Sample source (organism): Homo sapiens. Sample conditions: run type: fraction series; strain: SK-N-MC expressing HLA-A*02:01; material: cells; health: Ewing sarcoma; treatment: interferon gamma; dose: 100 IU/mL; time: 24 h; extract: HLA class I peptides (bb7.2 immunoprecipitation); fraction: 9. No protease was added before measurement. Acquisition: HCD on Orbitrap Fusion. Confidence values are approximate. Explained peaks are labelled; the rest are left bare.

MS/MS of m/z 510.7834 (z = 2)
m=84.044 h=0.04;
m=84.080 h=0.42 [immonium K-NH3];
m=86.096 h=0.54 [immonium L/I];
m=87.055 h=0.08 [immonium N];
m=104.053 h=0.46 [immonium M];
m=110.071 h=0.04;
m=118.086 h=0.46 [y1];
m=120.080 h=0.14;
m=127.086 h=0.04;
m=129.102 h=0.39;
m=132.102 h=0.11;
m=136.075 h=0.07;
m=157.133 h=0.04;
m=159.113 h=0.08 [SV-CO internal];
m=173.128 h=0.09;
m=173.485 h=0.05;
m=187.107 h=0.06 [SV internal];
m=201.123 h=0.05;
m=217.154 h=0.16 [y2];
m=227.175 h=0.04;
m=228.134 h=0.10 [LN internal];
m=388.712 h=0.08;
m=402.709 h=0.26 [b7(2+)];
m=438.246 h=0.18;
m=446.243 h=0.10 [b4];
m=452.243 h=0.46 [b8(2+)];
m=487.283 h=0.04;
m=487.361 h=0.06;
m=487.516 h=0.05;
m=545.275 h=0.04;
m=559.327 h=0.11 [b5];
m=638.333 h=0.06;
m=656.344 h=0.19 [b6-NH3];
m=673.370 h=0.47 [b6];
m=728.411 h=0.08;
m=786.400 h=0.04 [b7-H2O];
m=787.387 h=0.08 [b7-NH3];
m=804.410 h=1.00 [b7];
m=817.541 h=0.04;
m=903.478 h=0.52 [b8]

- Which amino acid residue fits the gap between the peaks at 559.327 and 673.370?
  A residue mass of 114.043, that of asparagine (N), matches the observed gap of 114.043.

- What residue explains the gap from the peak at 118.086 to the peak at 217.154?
  It works out to 99.068, which fits valine (V) (residue mass 99.068).

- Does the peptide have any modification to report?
  Modifications to report: none.

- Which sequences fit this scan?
  KMSVLNMVV
Reliability: confident

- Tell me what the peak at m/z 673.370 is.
  Peak at m/z 673.370, assigned b6: the first 6 residues (KMSVLN), charge 1+.

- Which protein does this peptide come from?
  Pre-rRNA-processing protein TSR1 homolog (TSR1, Q2NL82), residues 590 to 598.

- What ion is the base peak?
  Ion b7 is the peak at m/z 804.410: the first 7 residues (KMSVLNM), charge 1+.